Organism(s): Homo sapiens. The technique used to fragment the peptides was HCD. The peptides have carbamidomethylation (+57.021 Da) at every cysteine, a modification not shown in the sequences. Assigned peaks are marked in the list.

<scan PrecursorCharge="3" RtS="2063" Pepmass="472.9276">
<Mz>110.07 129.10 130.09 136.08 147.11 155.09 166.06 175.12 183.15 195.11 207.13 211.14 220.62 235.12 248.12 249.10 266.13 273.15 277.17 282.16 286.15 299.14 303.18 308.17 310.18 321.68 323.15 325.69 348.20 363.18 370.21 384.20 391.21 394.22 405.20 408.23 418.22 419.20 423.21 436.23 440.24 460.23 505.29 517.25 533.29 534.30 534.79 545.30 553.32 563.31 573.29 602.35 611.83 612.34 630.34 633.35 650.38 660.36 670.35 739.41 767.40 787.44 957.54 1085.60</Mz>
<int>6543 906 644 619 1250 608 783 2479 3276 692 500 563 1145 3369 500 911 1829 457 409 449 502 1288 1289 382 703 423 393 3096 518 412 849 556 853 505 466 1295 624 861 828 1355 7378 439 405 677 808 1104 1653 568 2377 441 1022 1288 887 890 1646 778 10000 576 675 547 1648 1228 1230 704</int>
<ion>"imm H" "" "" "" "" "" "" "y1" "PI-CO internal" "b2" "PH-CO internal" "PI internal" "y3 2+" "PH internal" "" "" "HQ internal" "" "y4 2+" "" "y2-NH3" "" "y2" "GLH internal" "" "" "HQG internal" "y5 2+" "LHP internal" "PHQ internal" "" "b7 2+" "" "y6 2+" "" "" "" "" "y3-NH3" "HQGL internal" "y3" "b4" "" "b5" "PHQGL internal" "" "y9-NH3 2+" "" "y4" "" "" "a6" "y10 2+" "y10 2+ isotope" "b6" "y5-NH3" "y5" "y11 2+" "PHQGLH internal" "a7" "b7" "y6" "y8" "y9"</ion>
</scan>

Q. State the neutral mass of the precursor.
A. The expression (m/z − 1.00728) × 3 evaluates to 1415.761 Da.

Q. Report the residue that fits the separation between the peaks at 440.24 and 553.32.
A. They sit 113.08 apart, and that matches leucine or isoleucine (L/I) (residue mass 113.08).

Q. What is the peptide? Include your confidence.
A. PPHQGLHPIHQR, 0.99

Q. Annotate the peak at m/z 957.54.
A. m/z 957.54 is labelled y8, which refers to the last 8 residues (GLHPIHQR), charge 1+.